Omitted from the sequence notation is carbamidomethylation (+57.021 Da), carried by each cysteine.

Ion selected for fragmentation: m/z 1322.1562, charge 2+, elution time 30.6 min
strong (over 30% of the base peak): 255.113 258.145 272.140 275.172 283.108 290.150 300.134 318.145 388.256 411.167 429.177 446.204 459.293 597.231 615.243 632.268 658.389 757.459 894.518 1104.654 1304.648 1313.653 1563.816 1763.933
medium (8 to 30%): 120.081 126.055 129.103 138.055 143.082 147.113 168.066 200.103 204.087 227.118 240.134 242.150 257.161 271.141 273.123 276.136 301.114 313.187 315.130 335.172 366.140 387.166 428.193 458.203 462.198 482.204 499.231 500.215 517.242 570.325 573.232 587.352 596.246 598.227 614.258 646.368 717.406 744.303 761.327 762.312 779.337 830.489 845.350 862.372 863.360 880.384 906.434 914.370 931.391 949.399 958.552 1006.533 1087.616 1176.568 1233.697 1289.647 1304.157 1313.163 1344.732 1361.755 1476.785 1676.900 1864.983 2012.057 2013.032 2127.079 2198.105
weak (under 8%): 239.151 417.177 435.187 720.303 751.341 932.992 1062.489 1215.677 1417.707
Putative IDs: unidentified
Observed mass: 2642.298 Da

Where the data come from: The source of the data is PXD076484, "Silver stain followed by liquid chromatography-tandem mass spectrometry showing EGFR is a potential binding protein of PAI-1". Organism(s): Homo sapiens. Sample conditions: strain: Panc-1; material: pancreatic ductal adenocarcinoma cells; treatment: pull-down with bait Flag-PAI-1; extract: anti-Flag immunoprecipitate. Enzyme: trypsin. Spectra from Q Exactive Plus, fragmentation method HCD.